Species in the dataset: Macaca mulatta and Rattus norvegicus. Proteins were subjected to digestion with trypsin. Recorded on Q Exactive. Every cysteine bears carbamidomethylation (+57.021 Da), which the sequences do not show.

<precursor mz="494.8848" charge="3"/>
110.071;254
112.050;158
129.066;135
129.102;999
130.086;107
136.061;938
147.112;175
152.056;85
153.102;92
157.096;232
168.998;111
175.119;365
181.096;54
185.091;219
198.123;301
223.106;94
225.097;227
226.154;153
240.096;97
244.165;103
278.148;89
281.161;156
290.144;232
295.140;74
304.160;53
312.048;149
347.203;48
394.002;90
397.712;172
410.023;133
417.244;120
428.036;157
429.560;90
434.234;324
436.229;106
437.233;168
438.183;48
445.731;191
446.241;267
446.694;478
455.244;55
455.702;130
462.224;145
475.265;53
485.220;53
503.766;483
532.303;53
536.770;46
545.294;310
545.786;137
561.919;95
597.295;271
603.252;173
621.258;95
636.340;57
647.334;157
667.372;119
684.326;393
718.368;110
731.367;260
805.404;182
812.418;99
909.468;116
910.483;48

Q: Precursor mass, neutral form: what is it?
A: The neutral mass is 1481.633 Da, from (m/z − 1.00728) × 3.

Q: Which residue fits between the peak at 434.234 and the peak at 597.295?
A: The interval measures 163.061 and matches tyrosine (Y), residue mass 163.063.

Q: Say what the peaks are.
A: 175.119 [y1], 347.203 [y3], 434.234 [y4], 597.295 [y5], 684.326 [y6], 812.418 [y7], 909.468 [y8], 455.244 [y8^2], 503.766 [y9^2], 290.144 [y5-H2O^2], 397.712 [y7-H2O^2], 446.241 [y8-H2O^2], 545.294 [y10-H3PO4^2], 198.123 [b2-H3PO4], 462.224 [parent-H3PO4^3]

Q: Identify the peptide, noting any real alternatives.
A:
1. S[Phospho]KT[Phospho]PPKSYSTAR - high, 99%